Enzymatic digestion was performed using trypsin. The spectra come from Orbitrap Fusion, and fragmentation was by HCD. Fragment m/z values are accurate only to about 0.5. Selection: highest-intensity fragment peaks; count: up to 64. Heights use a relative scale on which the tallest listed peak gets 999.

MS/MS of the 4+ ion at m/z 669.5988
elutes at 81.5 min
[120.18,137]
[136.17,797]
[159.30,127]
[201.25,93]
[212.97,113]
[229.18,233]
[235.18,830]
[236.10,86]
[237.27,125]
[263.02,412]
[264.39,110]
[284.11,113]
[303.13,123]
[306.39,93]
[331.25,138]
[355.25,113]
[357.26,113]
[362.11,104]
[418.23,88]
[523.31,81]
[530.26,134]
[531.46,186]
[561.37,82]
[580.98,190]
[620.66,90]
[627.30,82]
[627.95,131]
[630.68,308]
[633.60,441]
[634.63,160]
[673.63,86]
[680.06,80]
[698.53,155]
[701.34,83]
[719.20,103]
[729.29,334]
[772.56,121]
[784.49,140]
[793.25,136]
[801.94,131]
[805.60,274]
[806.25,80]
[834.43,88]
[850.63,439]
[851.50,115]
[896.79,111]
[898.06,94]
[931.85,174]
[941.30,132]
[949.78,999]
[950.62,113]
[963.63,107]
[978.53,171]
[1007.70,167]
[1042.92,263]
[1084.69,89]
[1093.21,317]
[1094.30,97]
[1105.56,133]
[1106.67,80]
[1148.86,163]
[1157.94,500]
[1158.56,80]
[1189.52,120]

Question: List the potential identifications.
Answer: {"VYVETADPFERELYLGYVLDRK": 0.99}

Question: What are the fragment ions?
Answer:
imm(F)	120.18
imm(Y)	136.17
a2	235.18
b2	263.02
y2	303.13
y3	418.23
y4	531.46
y10 2+	620.66
y5	630.68
y15 3+	633.60
b12 2+	719.20
y18 3+	729.29
y7	850.63
y7 isotope	851.50
y15 2+	949.78
y8	963.63
y17 2+	1042.92
y18 2+	1093.21
y19 2+	1157.94

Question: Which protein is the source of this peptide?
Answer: Succinate--CoA ligase [ADP-forming] subunit beta (mtkA, A0A1S1P402), residues 96 to 117.